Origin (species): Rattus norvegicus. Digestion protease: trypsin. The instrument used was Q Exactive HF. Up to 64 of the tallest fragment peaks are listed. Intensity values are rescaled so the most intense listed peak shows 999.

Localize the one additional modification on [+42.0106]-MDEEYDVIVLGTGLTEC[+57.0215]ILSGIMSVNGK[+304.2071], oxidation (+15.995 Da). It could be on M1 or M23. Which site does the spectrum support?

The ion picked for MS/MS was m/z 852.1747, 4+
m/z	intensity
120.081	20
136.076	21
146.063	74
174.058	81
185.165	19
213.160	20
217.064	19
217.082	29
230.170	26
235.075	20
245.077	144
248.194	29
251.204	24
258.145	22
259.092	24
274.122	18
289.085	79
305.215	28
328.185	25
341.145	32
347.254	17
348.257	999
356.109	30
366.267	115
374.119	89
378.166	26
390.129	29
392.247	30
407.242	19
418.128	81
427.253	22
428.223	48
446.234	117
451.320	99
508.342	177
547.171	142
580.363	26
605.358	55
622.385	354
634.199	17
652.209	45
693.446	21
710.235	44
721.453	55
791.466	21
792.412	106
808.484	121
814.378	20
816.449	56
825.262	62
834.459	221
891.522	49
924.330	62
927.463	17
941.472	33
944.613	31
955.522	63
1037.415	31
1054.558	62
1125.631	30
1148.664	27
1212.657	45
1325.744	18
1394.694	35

The site that agrees with b1 at 174.058, b3 at 418.128 and b4 at 547.171 is M23 and not M1. The modification lies on M23, hence [+42.0106]-MDEEYDVIVLGTGLTEC[+57.0215]ILSGIM[+15.9949]SVNGK[+304.2071].

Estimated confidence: confident
Fragment assignments:
* 136.08 = imm. Y
* 146.06 = a1
* 174.06 = b1
* 258.15 = int. LSG
* 289.09 = b2
* 305.22 = tag ion
* 328.19 = int. DVI
* 356.11 = int. DEE-H2O
* 374.12 = int. DEE
* 378.17 = int. YDV
* 390.13 = a3
* 418.13 = b3
* 427.25 = int. DVIV
* 451.32 = y1
* 508.34 = y2
* 547.17 = b4
* 605.36 = y3-NH3
* 622.39 = y3
* 710.24 = b5
* 721.45 = y4
* 791.47 = y5-NH3
* 808.48 = y5
* 825.26 = b6
* 891.52 = y6-CH4SO
* 924.33 = b7
* 955.52 = y6
* 1037.42 = b8
* 1125.63 = y8
* 1148.66 = y9-CH4SO
* 1212.66 = y9
* 1325.74 = y10